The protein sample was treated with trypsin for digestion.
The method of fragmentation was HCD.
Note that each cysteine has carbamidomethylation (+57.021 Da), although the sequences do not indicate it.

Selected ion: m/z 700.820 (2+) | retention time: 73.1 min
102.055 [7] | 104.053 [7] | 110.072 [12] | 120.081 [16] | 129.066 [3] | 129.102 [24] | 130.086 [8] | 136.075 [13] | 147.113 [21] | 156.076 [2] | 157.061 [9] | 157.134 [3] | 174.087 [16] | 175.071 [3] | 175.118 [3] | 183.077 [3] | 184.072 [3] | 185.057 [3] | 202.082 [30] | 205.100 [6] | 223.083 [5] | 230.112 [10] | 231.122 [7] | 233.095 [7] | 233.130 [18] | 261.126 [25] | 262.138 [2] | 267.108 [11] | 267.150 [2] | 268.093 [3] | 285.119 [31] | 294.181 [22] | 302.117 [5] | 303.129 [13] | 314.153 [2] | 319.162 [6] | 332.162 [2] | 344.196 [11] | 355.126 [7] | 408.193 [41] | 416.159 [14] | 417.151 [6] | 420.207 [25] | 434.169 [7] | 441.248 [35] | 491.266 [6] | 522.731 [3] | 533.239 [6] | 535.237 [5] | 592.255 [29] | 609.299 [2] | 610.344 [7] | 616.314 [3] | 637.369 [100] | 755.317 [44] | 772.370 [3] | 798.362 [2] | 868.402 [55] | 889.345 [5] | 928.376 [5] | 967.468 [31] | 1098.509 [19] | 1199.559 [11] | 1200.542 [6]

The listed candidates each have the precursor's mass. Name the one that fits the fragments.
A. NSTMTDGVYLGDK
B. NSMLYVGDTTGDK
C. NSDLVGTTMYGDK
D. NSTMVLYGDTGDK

D. How many b and y ions does each candidate match? 9 for A, 6 for B, 5 for C and 15 for D.

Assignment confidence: confident, 99%
Matched peaks: [(147.113, "y_1"), (262.138, "y_2"), (319.162, "y_3"), (420.207, "y_4"), (535.237, "y_5"), (592.255, "y_6"), (755.317, "y_7"), (868.402, "y_8"), (967.468, "y_9"), (1098.509, "y_10"), (1199.559, "y_11"), (202.082, "b_2"), (303.129, "b_3"), (434.169, "b_4"), (533.239, "b_5"), (129.102, "y_1-H2O"), (130.086, "y_1-NH3"), (184.072, "b_2-H2O"), (185.057, "b_2-NH3"), (285.119, "b_3-H2O"), (416.159, "b_4-H2O"), (174.087, "a_2"), (205.100, "internal TM-CO"), (233.095, "internal TM"), (314.153, "internal TMV-H2O"), (332.162, "internal TMV"), (344.196, "internal MVL"), (104.053, "imm M"), (136.075, "imm Y")]